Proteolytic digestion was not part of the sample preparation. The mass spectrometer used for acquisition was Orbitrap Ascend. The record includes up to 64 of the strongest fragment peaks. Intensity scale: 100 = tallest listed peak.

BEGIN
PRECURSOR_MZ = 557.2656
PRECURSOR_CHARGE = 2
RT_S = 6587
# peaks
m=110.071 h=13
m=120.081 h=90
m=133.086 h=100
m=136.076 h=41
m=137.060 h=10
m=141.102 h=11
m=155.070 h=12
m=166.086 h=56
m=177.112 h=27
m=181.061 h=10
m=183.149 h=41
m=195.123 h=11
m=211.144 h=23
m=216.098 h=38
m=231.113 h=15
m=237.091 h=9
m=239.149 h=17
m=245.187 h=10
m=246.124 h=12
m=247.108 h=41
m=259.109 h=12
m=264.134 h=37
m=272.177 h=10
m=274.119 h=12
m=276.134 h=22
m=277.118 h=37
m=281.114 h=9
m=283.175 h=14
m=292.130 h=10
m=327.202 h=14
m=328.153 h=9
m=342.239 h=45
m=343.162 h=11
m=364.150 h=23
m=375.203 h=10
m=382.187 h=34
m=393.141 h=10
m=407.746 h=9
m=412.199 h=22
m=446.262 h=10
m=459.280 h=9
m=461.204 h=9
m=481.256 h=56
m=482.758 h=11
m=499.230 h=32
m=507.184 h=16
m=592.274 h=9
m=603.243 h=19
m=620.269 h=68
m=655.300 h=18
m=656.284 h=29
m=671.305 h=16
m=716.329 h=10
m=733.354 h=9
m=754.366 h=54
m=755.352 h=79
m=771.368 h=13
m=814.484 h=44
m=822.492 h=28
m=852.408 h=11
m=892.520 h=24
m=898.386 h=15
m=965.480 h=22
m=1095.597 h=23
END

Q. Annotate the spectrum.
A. imm F at 120.081 | imm Y at 136.076 | y1+ at 166.086 | y2-H2O+ at 276.134 | y2-NH3+ at 277.118 | int. DNL at 343.162 | y3-NH3+ at 364.150 | b3+ at 393.141 | b4+ at 507.184 | a5+ at 592.274 | b5-NH3+ at 603.243 | b5+ at 620.269 | b6-NH3+ at 716.329 | b6+ at 733.354

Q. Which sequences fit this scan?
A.
* NYDNLLSQF (very high)